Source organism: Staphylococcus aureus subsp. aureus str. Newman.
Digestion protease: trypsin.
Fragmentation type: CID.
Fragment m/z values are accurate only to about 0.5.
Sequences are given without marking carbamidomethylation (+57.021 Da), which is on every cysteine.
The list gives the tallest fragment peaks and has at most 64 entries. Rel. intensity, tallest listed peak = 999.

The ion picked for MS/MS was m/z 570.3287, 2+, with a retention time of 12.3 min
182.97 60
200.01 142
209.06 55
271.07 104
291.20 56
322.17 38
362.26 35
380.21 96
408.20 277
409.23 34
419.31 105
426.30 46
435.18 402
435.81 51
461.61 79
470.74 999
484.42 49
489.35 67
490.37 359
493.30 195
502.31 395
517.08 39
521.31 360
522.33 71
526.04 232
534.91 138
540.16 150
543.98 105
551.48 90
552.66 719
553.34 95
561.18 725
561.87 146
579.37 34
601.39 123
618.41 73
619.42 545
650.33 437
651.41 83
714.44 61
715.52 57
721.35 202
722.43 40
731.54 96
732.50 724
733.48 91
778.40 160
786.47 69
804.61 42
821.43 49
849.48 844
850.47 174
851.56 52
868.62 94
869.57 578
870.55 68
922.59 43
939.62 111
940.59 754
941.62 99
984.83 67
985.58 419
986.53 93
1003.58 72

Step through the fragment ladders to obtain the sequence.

A neutral mass of 1138.643 Da follows from the precursor at m/z 570.3287 with charge 2+.

y ladder, read from the C-terminal end, beginning with water plus a proton (19.018):
y(n) 291.20: +272.18 = a stretch that the mass alone does not identify
y(n) 362.26: +71.06 = A
y(n) 419.31: +57.05 = G
y(n) 490.37: +71.06 = A
y(n) 619.42: +129.05 = E
y(n) 732.50: +113.08 = L/I
y(n) 869.57: +137.07 = H
y(n) 940.59: +71.02 = A
Remaining mass between the last y ion and MH+: 199.06 = possibly A + K/Q (order not shown)

The b series is read from the N-terminus and starts from a proton (1.007):
b2 200.01: +199.00 = possibly A + K/Q (order not shown)
b3 271.07: +71.06 = A
b4 408.20: +137.13 = H
b5 521.31: +113.11 = L/I
b6 650.33: +129.02 = E
b7 721.35: +71.02 = A
b8 778.40: +57.05 = G
b9 849.48: +71.08 = A
b(n) 985.58: +136.10 = a stretch that the mass alone does not identify
Interval from the last b ion to the full peptide (MH+ less H2O): 136.06 = a stretch that the mass alone does not identify

Sequence with mass gaps: <199.00>AHLEAGA<136.10><136.06>. Leu and Ile weigh the same, so both are written L.

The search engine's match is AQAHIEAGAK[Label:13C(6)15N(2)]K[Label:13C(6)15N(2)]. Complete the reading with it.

Gap 199.00 -> AQ (199.096)
Gap 136.10 -> K[Label:13C(6)15N(2)] (136.109)
Gap 136.06 -> K[Label:13C(6)15N(2)] (136.109)
Its calculated mass is 1138.643 Da, and the precursor gives 1138.643.

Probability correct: 99%
Labelled peaks: y2 = 291.20, y3 = 362.26, y4 = 419.31, y5 = 490.37, y6 = 619.42, y7 = 732.50, y8 = 869.57, y8^2+ = 435.18, y9 = 940.59, y9^2+ = 470.74, y10^2+ = 534.91, b2 = 200.01, b3 = 271.07, b4 = 408.20, b5 = 521.31, b6 = 650.33, b7 = 721.35, b8 = 778.40, b9 = 849.48, b10 = 985.58, y6-H2O = 601.39, y7-H2O = 714.44, y8-H2O^2+ = 426.30, y9-H2O = 922.59, y10-H2O^2+ = 526.04, b2-NH3 = 182.97, a4 = 380.21, a9 = 821.43, a5 or b10^2+ = 493.30, prec-H2O^2+ = 561.18, b4 isotope = 409.23, b5 isotope = 522.33, b6 isotope = 651.41, b7 isotope = 722.43, y7 isotope = 733.48, b9 isotope = 850.47, y8 isotope = 870.55, y9 isotope = 941.62, b10 isotope = 986.53